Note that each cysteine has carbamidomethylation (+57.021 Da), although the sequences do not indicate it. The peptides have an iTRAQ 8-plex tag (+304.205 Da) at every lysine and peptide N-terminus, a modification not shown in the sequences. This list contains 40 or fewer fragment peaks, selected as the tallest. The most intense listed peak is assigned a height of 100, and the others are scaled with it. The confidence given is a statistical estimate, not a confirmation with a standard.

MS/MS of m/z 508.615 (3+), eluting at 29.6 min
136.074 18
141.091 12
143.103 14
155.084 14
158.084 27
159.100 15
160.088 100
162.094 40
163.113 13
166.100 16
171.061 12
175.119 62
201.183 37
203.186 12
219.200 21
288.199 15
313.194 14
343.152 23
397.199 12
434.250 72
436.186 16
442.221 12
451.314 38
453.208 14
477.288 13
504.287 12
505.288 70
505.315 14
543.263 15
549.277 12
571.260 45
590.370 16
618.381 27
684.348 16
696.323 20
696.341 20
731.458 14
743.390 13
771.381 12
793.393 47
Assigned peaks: {"y1 +R": 175.119, "y3 +YD": 453.208, "y6 +GSV": 696.323, "y7 +P": 793.393, "y7(2+)": 397.199, "b1 +E": 434.250, "b2 +A": 505.288, "b3 +I": 618.381, "b4 +I": 731.458, "y3-17": 436.186, "a2": 477.288, "a3": 590.370, "Imm-Y": 136.074}
Plausible peptides:
* EAIIPGSVYDR	0.99
PTMs: only the fixed ones
Formula: C61[13C]7H110N17[15N]O21
Monoisotopic mass: 1522.8298 Da
Intensity explained: 40%
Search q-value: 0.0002
Source protein: Regulator of nonsense transcripts 1 (Upf1, Q9EPU0)
Protein positions: 945-955
Organism: Mus musculus
Neutral mass: 1522.823 Da
Stretches of unproven order: G6-V8, Y9-D10

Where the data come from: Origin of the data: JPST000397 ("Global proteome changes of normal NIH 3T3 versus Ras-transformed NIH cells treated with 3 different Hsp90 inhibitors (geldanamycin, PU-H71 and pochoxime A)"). The material is from Mus musculus. The sample: material: cultured fibroblast cells; time: 24 h treatment; medium: DMEM with 10% fetal bovine serum; mixed in run: normal NIH-3T3 and Ras-transformed NIH-3T3 cells treated with vehicle (DMSO), geldanamycin, PU-H71 or pochoxime A. Proteins were subjected to digestion with trypsin. Measured on TripleTOF 5600.